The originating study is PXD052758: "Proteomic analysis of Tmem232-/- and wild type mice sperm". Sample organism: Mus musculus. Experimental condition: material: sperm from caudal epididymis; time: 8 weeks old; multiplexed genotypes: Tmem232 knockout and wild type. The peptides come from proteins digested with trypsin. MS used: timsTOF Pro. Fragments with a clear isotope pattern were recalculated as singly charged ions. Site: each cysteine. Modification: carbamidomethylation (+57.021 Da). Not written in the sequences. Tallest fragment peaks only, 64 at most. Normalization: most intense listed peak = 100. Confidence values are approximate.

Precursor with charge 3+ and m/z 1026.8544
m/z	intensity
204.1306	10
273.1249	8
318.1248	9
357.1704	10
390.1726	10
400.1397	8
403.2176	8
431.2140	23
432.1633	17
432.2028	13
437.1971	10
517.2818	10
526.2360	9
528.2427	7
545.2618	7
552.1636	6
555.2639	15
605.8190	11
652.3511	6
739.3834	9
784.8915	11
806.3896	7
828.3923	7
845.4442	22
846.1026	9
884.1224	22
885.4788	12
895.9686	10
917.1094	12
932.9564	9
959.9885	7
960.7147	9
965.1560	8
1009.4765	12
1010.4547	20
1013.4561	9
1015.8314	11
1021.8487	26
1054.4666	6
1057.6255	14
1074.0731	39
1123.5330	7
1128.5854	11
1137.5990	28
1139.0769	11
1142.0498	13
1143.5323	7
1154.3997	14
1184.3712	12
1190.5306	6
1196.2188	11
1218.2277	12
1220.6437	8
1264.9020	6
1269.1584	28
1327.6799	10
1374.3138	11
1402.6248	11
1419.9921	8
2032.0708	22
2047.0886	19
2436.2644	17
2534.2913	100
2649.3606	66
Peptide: TSEINPYQNLEAGIANILKPIEDFCTK, probability 90%
Modified residues: only the fixed ones; Formula: C136H216N34O45S; Calculated mass: 3077.5380 Da; Intensity explained: 29%; Bonds covered: 9 of 26; From protein: Dynein axonemal intermediate chain 3 (Dnai3, B2RY71); Location: 639-665; Protein's organism: Mus musculus; Order not shown by the fragments: T1-E3, P6-Y7, Q8-N9, E11-A15, N16-K19, P20-D23, F24-K27
Assignments: y(22) 2534.2913, y(20)++ 1137.5990, b(4) 431.2140, y(18) 2032.0708, y(4) 555.2639, y(8) 1009.4765, y(20)-H2O++ 1128.5854, b(24)-NH3++ 1327.6799, y(12)++ 739.3834, b(3) 318.1248, a(4) 403.2176, y(17)++ 959.9885, b(10)-NH3 1143.5323, b(5) 545.2618